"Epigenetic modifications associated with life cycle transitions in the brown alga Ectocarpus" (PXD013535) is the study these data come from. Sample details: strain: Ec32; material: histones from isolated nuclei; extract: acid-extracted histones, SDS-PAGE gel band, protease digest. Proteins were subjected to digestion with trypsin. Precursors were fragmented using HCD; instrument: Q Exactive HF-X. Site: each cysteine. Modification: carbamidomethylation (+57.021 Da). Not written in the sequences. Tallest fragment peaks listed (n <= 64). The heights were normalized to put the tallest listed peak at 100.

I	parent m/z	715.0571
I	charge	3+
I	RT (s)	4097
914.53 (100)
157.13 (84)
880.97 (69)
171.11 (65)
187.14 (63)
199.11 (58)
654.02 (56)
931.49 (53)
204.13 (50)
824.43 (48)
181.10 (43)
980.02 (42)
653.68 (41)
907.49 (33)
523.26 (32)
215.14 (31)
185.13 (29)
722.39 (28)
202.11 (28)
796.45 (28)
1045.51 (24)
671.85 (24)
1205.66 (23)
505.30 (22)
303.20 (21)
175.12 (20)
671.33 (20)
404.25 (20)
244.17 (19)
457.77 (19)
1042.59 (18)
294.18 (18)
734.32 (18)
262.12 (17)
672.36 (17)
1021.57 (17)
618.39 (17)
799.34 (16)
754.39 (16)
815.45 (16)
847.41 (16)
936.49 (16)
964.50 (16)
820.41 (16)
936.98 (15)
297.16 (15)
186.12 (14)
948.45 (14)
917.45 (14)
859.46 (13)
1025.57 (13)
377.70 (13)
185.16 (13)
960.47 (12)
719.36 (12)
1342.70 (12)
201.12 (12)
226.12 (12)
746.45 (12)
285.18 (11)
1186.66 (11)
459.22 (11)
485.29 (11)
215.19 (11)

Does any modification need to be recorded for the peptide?
Modifications to report: none.

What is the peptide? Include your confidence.
1) ALPTLGFTHYQPAQLTTVGK [confident]

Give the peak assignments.
914.53 (y9), 157.13 (a2), 880.97 (y16^2+), 171.11 (int. LG), 187.14 (int. TL-28), 199.11 (int. PT), 654.02 (y18^3+ M+1), 931.49 (y17^2+), 204.13 (y2), 824.43 (y15^2+), 181.10 (int. PT-18), 980.02 (y18^2+), 653.68 (y18^3+), 215.14 (int. TL), 185.13 (b2), 1205.66 (y11), 505.30 (y5), 303.20 (y3), 404.25 (y4), 457.77 (y9^2+), 1042.59 (y10), 618.39 (y6), 754.39 (b14-18^2+), 297.16 (int. QPA), 186.12 (y2-18), 1025.57 (y10-17), 201.12 (int. TV), 226.12 (int. QP)